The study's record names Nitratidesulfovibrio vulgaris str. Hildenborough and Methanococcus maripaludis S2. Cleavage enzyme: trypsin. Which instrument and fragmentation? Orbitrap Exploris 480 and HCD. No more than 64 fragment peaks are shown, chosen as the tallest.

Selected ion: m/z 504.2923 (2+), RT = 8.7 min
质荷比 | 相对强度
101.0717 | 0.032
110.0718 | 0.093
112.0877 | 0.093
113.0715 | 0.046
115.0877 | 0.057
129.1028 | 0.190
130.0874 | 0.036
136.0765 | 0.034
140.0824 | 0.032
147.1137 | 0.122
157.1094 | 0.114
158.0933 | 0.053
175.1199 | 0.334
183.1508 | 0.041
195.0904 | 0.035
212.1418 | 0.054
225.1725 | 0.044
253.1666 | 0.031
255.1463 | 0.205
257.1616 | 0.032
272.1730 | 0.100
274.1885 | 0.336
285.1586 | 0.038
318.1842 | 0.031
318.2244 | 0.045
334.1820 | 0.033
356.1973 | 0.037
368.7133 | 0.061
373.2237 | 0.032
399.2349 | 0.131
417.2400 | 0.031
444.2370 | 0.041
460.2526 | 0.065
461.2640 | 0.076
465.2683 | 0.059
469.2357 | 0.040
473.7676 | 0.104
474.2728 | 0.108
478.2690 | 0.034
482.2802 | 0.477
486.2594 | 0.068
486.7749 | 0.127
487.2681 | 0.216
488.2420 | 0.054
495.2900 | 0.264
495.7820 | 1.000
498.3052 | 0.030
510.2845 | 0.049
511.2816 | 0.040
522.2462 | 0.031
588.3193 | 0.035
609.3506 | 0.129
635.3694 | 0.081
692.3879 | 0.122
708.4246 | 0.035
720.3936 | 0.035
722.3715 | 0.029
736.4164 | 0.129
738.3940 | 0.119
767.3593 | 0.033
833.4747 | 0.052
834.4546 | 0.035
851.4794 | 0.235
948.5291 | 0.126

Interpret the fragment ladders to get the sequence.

Charge 2+ and m/z 504.2923 put the neutral mass of the precursor at 1006.570 Da.

y series, read from the C-terminus, starting from water plus a proton (19.018):
y1 175.1199: +156.1021 = R
y2 272.1730: +97.0531 = P
y3 373.2237: +101.0507 = T
y4 510.2845: +137.0608 = H
y5 609.3506: +99.0661 = V
y6 738.3940: +129.0434 = E
y7 851.4794: +113.0854 = L/I
Delta mass, final y ion to intact peptide (MH+): 156.10 = R

The b ladder begins at 1.007 (a proton) and is read from the N-terminus:
b? 399.2349: +398.2276 = an unread stretch
b? 498.3052: +99.0703 = V
b? 635.3694: +137.0642 = H
b? 736.4164: +101.0470 = T
b? 833.4747: +97.0583 = P
(MH+ - H2O) less the final b ion: 156.09 = R

For the matched peptide, RIEVHTPR, the calculated mass is 1006.567 Da. The masses do not tell L from I, so that choice is not read from the ladders.

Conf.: high
Explained peaks: y1 (175.12), y2 (272.17), y3 (373.22), y4 (510.28), y5 (609.35), y6 (738.39), y7 (851.48), b3 (399.23), b4 (498.31), b5 (635.37), b5++ (318.18), b6 (736.42), b6++ (368.71), b7 (833.47), b7++ (417.24), y1-H2O (157.11), y1-NH3 (158.09), y2-NH3 (255.15), y3-NH3 (356.20), y6-H2O (720.39), y7-NH3 (834.45), b2-NH3 (253.17), a6 (708.42), p-H2O++ (495.29), p-NH3++ (495.78), immonium H (110.07), immonium R-NH3 (112.09)